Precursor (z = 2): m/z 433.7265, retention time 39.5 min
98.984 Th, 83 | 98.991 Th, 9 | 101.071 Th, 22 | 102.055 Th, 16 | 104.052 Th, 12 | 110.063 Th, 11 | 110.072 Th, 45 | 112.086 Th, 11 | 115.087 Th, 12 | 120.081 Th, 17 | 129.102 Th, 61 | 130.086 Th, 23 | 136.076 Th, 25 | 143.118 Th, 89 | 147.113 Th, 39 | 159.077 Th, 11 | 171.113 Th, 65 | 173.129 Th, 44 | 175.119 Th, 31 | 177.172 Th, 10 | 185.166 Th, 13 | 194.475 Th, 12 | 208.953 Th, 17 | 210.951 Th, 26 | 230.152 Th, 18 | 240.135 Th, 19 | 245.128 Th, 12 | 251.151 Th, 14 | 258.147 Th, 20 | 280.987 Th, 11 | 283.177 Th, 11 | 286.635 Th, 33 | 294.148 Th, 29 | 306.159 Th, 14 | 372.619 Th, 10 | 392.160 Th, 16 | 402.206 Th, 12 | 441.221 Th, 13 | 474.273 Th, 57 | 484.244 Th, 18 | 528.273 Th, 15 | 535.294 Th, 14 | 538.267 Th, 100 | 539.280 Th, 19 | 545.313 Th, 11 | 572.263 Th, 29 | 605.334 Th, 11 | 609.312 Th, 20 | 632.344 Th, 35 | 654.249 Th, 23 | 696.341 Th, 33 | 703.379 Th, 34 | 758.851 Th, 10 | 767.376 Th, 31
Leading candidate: VASAPFM(ox)K 99%
Mods: oxidation on M7
Mass error: +1.9 ppm
Explained intensity: 52%
Protein: ATP-binding cassette sub-family A member 9 (Abca9, Q8K449)
Location: 94-101
Organism: Mus musculus
Precursor neutral mass: 865.438 Da
Annotated peaks:
y1 147.113
y2 294.148
y3 441.221
y4 538.267
y5 609.312
y6 696.341
y7 767.376
b2 171.113
b3 258.147
y1-H2O 129.102
y1-NH3 130.086
y4-CH4SO 474.273
y5-CH4SO 545.313
y6-CH4SO 632.344
y7-CH4SO 703.379
b3-H2O 240.135
a2 143.118
a3 230.152
immonium M 104.052
immonium F 120.081

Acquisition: This one is from Mus musculus. Digestion was done with trypsin. Note that the data were acquired on Orbitrap Exploris 480 with HCD fragmentation.